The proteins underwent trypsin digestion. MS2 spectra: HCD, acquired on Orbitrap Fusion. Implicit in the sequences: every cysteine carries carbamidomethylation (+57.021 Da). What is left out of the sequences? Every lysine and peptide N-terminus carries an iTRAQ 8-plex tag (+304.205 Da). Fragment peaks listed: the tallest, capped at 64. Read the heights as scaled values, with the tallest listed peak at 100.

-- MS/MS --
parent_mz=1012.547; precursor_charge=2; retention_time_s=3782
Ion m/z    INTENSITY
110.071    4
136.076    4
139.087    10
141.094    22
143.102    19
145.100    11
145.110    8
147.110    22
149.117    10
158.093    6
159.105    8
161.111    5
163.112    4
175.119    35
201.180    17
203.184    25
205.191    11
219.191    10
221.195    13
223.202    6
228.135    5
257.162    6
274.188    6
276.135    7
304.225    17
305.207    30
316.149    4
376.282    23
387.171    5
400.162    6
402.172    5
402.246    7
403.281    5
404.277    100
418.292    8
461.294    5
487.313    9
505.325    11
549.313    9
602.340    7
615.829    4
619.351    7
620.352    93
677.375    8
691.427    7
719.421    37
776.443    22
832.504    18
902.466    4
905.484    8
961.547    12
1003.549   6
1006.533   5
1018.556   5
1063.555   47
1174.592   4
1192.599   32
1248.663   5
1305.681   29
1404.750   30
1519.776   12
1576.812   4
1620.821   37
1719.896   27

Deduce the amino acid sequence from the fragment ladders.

Precursor neutral mass is 2023.079 Da (m/z 1012.547, charge state 2+).

Take water plus a proton (19.018) as the start and read the y series from the C-terminus:
y1 175.119: +156.101 = R
y2 274.188: +99.069 = V
y3 402.246: +128.058 = Q
y4 549.313: +147.067 = F
y5 677.375: +128.062 = Q
y6 776.443: +99.068 = V
y7 905.484: +129.041 = E
y8 1006.533: +101.049 = T
y9 1063.555: +57.022 = G
y10 1192.599: +129.044 = E
y11 1305.681: +113.082 = L/I
y12 1404.750: +99.069 = V
y13 1519.776: +115.026 = D
y14 1620.821: +101.045 = T
End of the y ladder to MH+: 403.27 = V with the terminal +304.21

We read the b series from the N-terminus, starting from a proton (1.007):
b1 404.277: +403.270 = V with the terminal +304.21
b2 505.325: +101.048 = T
b3 620.352: +115.027 = D
b4 719.421: +99.069 = V
b5 832.504: +113.083 = L/I
b6 961.547: +129.043 = E
b 1248.663: +287.116 = a gap consistent with T + W

The matching peptide is VTDVIEGTEVQFQVR; 2023.089 Da is its calculated mass. Telling L from I takes more than these masses.

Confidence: 99%
Marked peaks:
  158.09 y1-NH3
  175.12 y1
  228.14 internal-VQ
  257.16 y2-NH3
  274.19 y2
  276.14 internal-QF
  316.15 internal-TDV
  376.28 a1
  402.25 y3
  404.28 b1
  487.31 b2-H2O
  505.33 b2
  549.31 y4
  602.34 b3-H2O
  620.35 b3
  677.38 y5
  691.43 a4
  719.42 b4
  776.44 y6
  832.50 b5
  905.48 y7
  961.55 b6
  1003.55 precursor-H2O++
  1006.53 y8
  1063.56 y9
  1174.59 y10-H2O
  1192.60 y10
  1248.66 b9
  1305.68 y11
  1404.75 y12
  1519.78 y13
  1620.82 y14